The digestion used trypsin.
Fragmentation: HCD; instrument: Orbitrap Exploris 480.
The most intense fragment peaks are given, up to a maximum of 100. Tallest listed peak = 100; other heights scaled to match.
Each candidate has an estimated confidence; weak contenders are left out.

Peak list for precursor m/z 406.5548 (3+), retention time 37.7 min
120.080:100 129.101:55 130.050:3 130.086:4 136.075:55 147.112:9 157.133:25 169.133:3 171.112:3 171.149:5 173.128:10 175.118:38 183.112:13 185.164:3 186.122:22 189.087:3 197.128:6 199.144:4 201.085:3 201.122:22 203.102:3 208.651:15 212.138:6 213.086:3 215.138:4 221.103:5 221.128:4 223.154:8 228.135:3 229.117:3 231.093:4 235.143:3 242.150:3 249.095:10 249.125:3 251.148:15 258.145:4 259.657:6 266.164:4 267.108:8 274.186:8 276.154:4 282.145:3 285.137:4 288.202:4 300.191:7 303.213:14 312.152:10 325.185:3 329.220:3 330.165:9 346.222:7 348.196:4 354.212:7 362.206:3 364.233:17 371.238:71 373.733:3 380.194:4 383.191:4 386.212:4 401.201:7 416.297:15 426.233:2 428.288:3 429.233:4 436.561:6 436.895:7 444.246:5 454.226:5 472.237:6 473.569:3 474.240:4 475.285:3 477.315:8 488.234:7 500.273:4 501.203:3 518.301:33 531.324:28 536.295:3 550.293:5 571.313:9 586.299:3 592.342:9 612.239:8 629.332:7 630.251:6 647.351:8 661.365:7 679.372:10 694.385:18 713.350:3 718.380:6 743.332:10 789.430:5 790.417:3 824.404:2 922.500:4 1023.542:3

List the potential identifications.
VTEVAAEFPVR
Probability correct: 99%

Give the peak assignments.
175.118 (y(1)) | 274.186 (y(2)) | 371.238 (y(3)) | 186.122 (y(3)^2+) | 518.301 (y(4)) | 259.657 (y(4)^2+) | 647.351 (y(5)) | 718.380 (y(6)) | 789.430 (y(7)) | 201.122 (b(2)) | 330.165 (b(3)) | 429.233 (b(4)) | 500.273 (b(5)) | 571.313 (b(6)) | 354.212 (y(3)-NH3) | 251.148 (y(4)-NH3^2+) | 629.332 (y(5)-H2O) | 386.212 (y(7)-H2O^2+) | 183.112 (b(2)-H2O) | 312.152 (b(3)-H2O) | 173.128 (a(2)) | 169.133 (internal-PV-CO) | 171.112 (internal-VA) | 197.128 (internal-PV) | 201.085 (internal-AE) | 229.117 (internal-EV) | 242.150 (internal-VAA) | 401.201 (internal-TEVA) | 120.080 (imm F)